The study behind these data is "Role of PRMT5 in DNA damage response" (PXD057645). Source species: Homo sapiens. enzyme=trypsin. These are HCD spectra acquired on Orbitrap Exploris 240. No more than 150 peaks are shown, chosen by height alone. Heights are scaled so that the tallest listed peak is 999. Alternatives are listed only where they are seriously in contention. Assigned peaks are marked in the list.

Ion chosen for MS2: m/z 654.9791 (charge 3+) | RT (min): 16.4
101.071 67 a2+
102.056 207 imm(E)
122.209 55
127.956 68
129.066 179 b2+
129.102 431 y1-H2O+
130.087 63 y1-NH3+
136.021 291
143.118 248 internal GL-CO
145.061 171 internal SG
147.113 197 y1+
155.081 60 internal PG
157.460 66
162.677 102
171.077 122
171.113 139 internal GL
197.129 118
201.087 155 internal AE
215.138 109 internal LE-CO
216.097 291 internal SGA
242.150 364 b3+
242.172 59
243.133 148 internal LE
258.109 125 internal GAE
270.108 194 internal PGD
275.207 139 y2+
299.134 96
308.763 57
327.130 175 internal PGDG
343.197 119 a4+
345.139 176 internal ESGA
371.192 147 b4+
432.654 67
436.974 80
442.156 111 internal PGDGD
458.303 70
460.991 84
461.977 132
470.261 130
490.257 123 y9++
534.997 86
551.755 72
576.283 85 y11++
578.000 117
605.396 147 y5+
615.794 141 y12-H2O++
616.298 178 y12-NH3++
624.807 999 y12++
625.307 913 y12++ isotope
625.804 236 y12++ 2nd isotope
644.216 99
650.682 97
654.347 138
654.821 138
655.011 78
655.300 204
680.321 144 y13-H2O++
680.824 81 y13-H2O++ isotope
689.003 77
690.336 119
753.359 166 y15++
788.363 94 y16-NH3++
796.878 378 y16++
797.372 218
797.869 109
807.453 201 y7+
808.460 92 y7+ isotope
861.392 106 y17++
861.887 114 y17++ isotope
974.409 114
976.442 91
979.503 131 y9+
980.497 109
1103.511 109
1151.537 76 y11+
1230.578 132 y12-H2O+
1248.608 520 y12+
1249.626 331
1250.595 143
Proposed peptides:
1. AGLESGAEPGDGDSDTTKKK (secure)
Modifications: none | Molecular formula: C79H131N23O35 | Monoisotopic mass: 1961.9178 Da | Error: -1.2 ppm | Cleavages seen: 11 of 19 | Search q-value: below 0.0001 | From protein: H/ACA ribonucleoprotein complex subunit DKC1 (DKC1, O60832) | Order not fixed by the main ion series: A1-G2, G6-E8, G10-D11, G12-D13, S14-D15, T16-K18